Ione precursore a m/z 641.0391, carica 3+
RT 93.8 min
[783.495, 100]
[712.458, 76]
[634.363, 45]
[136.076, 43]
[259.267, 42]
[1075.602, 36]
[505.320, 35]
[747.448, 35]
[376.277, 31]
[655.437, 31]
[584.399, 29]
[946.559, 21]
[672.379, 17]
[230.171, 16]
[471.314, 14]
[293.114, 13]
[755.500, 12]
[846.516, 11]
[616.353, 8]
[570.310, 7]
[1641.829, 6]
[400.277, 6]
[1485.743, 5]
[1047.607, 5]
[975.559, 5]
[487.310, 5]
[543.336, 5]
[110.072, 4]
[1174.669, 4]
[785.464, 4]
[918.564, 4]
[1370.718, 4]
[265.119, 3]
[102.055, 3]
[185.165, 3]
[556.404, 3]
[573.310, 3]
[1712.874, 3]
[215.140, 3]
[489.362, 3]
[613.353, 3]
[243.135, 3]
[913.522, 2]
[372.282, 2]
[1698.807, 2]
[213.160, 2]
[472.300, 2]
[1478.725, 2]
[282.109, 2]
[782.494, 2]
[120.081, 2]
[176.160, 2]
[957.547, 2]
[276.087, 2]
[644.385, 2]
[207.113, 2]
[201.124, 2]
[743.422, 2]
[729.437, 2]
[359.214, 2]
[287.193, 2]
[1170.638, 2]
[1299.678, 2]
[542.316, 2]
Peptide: [TMT6plex]-GIALAGAYEVLEEK[TMT6plex]
Est. probability: 0.99
Modifications: a TMT 6/10/11-plex tag on the N-terminus and a TMT 6/10/11-plex tag on K14 | Calculated mass: 1920.0974 Da | Bonds covered: 13 of 13
Marked peaks: 102.06 (imm(E)); 136.08 (imm(Y)); 185.17 (int VL-CO); 213.16 (int VL); 215.14 (int LE-CO); 230.17 (whole tag); 243.14 (int LE); 265.12 (int YE-CO); 287.19 (b1+); 293.11 (int YE); 372.28 (a2+); 376.28 (y1+); 400.28 (b2+); 471.31 (b3+); 487.31 (y2-H2O+); 505.32 (y2+); 556.40 (a4+); 584.40 (b4+); 616.35 (y3-H2O+); 634.36 (y3+); 655.44 (b5+); 712.46 (b6+); 729.44 (y4-H2O+); 747.45 (y4+); 755.50 (a7+); 783.50 (b7+); 846.52 (y5+); 918.56 (a8+); 946.56 (b8+); 957.55 (y6-H2O+); 975.56 (y6+); 1047.61 (a9+); 1075.60 (b9+); 1174.67 (b10+)

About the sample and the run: The analysed material came from Bacillus subtilis PY79. Sample conditions: strain: PY79; material: mature spores; extract: high pH reversed-phase peptide fraction; fraction: 3. Cleaved with trypsin. Analysis was carried out on Orbitrap Fusion.